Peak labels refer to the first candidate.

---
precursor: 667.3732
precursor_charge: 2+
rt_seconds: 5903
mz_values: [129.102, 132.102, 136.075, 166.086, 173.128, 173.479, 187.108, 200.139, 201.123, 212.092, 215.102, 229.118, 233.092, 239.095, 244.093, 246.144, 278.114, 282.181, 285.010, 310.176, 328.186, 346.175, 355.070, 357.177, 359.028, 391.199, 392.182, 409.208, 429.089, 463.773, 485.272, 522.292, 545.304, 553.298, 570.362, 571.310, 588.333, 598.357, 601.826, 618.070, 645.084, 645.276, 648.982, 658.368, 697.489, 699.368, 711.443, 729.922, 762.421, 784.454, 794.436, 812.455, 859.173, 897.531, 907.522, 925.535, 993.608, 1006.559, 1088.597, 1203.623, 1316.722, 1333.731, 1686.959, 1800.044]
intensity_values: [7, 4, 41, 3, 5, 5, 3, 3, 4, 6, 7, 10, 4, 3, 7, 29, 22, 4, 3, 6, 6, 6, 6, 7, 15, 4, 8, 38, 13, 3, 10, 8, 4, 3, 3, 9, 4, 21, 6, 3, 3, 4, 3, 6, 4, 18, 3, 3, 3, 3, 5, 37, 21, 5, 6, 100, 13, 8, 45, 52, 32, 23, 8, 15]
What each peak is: {"132.10": "y1", "246.14": "y2", "409.21": "y3", "522.29": "y4", "1006.56": "y8", "215.10": "b2", "328.19": "b3", "571.31": "b5", "699.37": "b6", "812.46": "b7", "925.54": "b8", "1088.60": "b9", "601.83": "b10^2+", "229.12": "y2-NH3", "391.20": "y3-H2O", "392.18": "y3-NH3", "310.18": "b3-H2O", "553.30": "b5-H2O", "794.44": "b7-H2O", "907.52": "b8-H2O", "187.11": "a2", "784.45": "a7", "658.37": "prec-H2O^2+", "1333.73": "prec", "244.09": "int(DQ)", "278.11": "int(YN)", "357.18": "int(DQL)", "485.27": "int(LKDQ)", "136.08": "imm. Y"}
Plausible peptides:
1. (ac)-ATLKDQLIYNL (0.99)
Modified residues: acetylation on the N-terminus
Share of listed intensity explained: 62%
Cleavages seen: 8 of 10
From protein: L-lactate dehydrogenase A chain (LDHA, P00338)
Residues: 2-12
Protein's organism: Homo sapiens
Order not shown by the fragments: A1-T2, K4-D5

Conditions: The sample analysed here came from Homo sapiens. Sample details: run type: fraction series; strain: SK-N-MC expressing HLA-A*02:01; material: cells; health: Ewing sarcoma; treatment: untreated; extract: HLA class I peptides (bb7.2 immunoprecipitation); fraction: 9. Protease digestion: not performed. The mass spectrometer used for acquisition was Orbitrap Fusion.